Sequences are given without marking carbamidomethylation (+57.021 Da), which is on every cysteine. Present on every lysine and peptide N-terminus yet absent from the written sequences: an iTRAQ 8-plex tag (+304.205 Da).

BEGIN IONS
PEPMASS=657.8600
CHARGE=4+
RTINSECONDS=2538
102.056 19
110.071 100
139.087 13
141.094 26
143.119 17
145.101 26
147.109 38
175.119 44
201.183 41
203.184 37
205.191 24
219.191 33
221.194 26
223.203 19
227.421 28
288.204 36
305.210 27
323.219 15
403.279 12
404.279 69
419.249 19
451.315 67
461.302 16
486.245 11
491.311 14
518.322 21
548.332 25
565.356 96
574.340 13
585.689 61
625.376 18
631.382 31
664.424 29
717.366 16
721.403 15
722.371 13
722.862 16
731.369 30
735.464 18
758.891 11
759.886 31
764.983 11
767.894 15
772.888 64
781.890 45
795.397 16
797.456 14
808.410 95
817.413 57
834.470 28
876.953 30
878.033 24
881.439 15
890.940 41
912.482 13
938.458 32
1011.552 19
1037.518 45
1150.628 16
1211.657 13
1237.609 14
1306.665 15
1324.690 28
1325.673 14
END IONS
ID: VSTECGVISSHTAFIAVNK, probability 99%
PTMs: only the fixed ones
Elemental formula: C101[13C]14H190N30[15N]2O35S
Explained intensity: 52%
Bonds covered: 16 of 18
Stretches of unproven order: T3-E4
Ions assigned:
102.056  imm E
110.071  imm H
305.210  intact tag
404.279  b1
451.315  y1
491.311  b2
548.332  y2-NH3
565.356  y2
574.340  b3-H2O
664.424  y3
721.403  b4
722.371  b11-H2O²⁺
731.369  b11²⁺
735.464  y4
772.888  b12-H2O²⁺
781.890  b12²⁺
808.410  b13-H2O²⁺
817.413  b13²⁺
881.439  b5
890.940  b14²⁺
938.458  b6
1037.518  b7
1150.628  b8
1306.665  b10-H2O
1324.690  b10

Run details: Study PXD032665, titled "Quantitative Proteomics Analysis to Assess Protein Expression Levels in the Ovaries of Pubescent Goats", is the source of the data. The origin of the sample is Capra hircus. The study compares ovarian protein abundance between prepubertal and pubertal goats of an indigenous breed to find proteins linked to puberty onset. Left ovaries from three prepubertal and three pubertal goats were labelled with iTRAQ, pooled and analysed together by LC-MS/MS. Recorded for this sample: strain: Anhui white goat; material: ovary; itraq mix: prepubertal and pubertal ovaries. The peptides result from digestion with trypsin. The instrument was Q Exactive HF.